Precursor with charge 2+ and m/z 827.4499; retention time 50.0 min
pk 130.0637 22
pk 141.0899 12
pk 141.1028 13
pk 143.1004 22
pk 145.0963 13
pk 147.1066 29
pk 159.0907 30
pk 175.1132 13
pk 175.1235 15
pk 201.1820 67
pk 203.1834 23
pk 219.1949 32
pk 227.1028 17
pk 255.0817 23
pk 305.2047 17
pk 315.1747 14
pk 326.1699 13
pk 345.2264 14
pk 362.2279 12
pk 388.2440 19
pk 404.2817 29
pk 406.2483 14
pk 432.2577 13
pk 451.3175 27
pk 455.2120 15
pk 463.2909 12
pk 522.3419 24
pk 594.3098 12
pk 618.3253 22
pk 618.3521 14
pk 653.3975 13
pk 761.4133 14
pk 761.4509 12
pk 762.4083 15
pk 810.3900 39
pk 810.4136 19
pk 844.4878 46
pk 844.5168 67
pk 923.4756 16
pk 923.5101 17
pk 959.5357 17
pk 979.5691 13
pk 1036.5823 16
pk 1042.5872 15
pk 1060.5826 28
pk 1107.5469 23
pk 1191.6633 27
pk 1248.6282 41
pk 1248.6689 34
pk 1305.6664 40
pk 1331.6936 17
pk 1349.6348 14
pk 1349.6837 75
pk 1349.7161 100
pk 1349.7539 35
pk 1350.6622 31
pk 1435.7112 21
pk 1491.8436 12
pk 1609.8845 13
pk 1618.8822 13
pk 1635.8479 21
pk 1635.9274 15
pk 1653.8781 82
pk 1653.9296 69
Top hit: [iTRAQ8plex]-TGMTDLLWSLGR
Match confidence: 0.99
Could also be: none in contention
PTMs: an iTRAQ 8-plex tag on the N-terminus
Precursor mass error: -0.6 ppm
Matched intensity: 20%
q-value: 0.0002
Taxon: Felis catus
Fragment assignments:
pk 130.0637 22 (n/a)
pk 141.0899 12 (n/a)
pk 141.1028 13 (n/a)
pk 143.1004 22 (n/a)
pk 145.0963 13 (n/a)
pk 147.1066 29 (n/a)
pk 159.0907 30 (immonium W)
pk 175.1132 13 (n/a)
pk 175.1235 15 (n/a)
pk 201.1820 67 (n/a)
pk 203.1834 23 (n/a)
pk 219.1949 32 (n/a)
pk 227.1028 17 (n/a)
pk 255.0817 23 (n/a)
pk 305.2047 17 (n/a)
pk 315.1747 14 (n/a)
pk 326.1699 13 (n/a)
pk 345.2264 14 (y3)
pk 362.2279 12 (n/a)
pk 388.2440 19 (n/a)
pk 404.2817 29 (n/a)
pk 406.2483 14 (n/a)
pk 432.2577 13 (y4)
pk 451.3175 27 (n/a)
pk 455.2120 15 (n/a)
pk 463.2909 12 (b2)
pk 522.3419 24 (n/a)
pk 594.3098 12 (n/a)
pk 618.3253 22 (y5)
pk 618.3521 14 (n/a)
pk 653.3975 13 (n/a)
pk 761.4133 14 (n/a)
pk 761.4509 12 (n/a)
pk 762.4083 15 (n/a)
pk 810.3900 39 (b5)
pk 810.4136 19 (n/a)
pk 844.4878 46 (n/a)
pk 844.5168 67 (y7)
pk 923.4756 16 (b6)
pk 923.5101 17 (n/a)
pk 959.5357 17 (y8)
pk 979.5691 13 (n/a)
pk 1036.5823 16 (b7)
pk 1042.5872 15 (y9-H2O)
pk 1060.5826 28 (y9)
pk 1107.5469 23 (n/a)
pk 1191.6633 27 (n/a)
pk 1248.6282 41 (y11)
pk 1248.6689 34 (n/a)
pk 1305.6664 40 (n/a)
pk 1331.6936 17 (n/a)
pk 1349.6348 14 (n/a)
pk 1349.6837 75 (n/a)
pk 1349.7161 100 (n/a)
pk 1349.7539 35 (n/a)
pk 1350.6622 31 (n/a)
pk 1435.7112 21 (n/a)
pk 1491.8436 12 (n/a)
pk 1609.8845 13 (n/a)
pk 1618.8822 13 (n/a)
pk 1635.8479 21 (n/a)
pk 1635.9274 15 (n/a)
pk 1653.8781 82 (n/a)
pk 1653.9296 69 (n/a)

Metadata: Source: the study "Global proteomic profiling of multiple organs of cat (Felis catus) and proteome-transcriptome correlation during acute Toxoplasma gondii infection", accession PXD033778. Sample origin: Felis catus. Cats were orally infected with Toxoplasma gondii PRU cysts or given PBS, and six organs were harvested on day 7 post-infection. iTRAQ 8-plex proteomics compared infected and control cats in each organ. Experimental condition: time: 7 days post-infection. Protein digestion was performed with trypsin. The spectra were recorded on TripleTOF 5600.